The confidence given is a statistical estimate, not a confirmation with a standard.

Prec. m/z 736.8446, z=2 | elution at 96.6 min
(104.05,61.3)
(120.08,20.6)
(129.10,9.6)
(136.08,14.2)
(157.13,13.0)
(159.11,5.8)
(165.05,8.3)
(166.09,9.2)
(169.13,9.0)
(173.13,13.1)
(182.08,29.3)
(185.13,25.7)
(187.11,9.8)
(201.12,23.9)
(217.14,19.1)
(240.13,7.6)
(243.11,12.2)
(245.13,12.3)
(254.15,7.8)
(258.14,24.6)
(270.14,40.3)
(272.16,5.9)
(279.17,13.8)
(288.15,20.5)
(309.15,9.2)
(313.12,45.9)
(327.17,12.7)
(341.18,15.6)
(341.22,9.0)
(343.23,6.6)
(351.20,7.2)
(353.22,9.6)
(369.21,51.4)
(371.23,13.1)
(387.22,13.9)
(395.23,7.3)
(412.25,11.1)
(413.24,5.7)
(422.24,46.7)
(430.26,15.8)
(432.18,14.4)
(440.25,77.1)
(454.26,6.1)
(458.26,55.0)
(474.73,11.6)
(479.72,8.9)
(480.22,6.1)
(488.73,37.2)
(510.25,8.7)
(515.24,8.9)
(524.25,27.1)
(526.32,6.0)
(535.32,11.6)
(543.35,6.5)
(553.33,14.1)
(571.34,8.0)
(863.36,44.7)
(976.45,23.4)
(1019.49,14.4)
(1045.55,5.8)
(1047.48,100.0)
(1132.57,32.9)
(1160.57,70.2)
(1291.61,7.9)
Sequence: DNRGSFGELALMY
Posterior probability: 90%
Modified residues: none
Chemical formula: C64H97N17O21S
Monoisotopic mass: 1471.6766 Da
Error: -1.3 ppm
Matched intensity: 44%
Cleavages seen: 5 of 12
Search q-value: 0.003
Order not fixed by the main ion series: D1-E8
Marked peaks: b_10+ (1047.48), b_11+ (1160.57), imm(M) (104.05), y_2+ (313.12), b_8+ (863.36), b_9++ (488.73), a_11+ (1132.57), y_1+ (182.08), b_10++ (524.25), b_9+ (976.45), imm(F) (120.08), b_8++ (432.18), a_10+ (1019.49), imm(Y) (136.08), b_9-H2O++ (479.72), b_10-H2O++ (515.24), b_12+ (1291.61), b_9-NH3++ (480.22)

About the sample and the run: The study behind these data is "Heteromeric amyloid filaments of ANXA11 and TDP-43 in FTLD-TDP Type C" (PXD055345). The sample was sourced from Homo sapiens. Sample details: material: prefrontal cortex, sarkosyl-insoluble filament extract; clinical group: FTLD-TDP type C; extract: sarkosyl-insoluble, chymotrypsin digest; fraction: 4. The protein sample was treated with chymotrypsin for digestion. These are HCD spectra acquired on Q Exactive Plus.